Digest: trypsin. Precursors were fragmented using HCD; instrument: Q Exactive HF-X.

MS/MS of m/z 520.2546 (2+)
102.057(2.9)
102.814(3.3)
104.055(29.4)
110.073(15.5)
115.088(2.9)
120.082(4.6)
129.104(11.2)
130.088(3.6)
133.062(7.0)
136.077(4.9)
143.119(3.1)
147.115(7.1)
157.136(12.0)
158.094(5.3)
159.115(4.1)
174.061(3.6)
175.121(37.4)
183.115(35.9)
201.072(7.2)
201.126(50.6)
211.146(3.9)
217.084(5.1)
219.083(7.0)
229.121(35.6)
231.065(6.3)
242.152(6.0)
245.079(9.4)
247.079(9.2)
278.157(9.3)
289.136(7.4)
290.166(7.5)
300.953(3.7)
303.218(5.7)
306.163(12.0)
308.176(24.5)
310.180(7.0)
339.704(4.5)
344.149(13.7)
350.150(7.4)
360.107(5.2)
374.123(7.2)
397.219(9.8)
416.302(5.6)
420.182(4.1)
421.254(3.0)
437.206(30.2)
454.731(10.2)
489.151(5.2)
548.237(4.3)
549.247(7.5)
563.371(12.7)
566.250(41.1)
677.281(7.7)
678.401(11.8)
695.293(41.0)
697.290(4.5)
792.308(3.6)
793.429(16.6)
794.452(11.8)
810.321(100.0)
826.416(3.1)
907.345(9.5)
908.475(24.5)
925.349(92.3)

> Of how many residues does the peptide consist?
It has 8 residues.

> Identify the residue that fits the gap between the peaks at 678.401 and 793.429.
Measured gap 115.028 versus residue mass 115.027: a match to aspartate (D).

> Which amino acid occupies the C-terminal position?
That is arginine (R).

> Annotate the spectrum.
y1 +R 175.12
y2 +K 303.22
y3 +I 416.30
y4 +F 563.37
y5 +D 678.40
y5++ 339.70
y6 +D 793.43
y6++ 397.22
y7++ +D 454.73
b2 +MD 247.08
y1-NH3 158.09
a2 219.08
imm M 104.06
imm F 120.08

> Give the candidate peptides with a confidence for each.
MDDDFIKR (prob. 99%)

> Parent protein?
Pseudouridine synthase (KII88_01245, A0AB35FX89, Leuconostoc gelidum), residues 188 to 195 (shared; other genes: 2).

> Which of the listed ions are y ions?
y1, y2, y3, y4, y5, y6 and y7.

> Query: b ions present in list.
b2.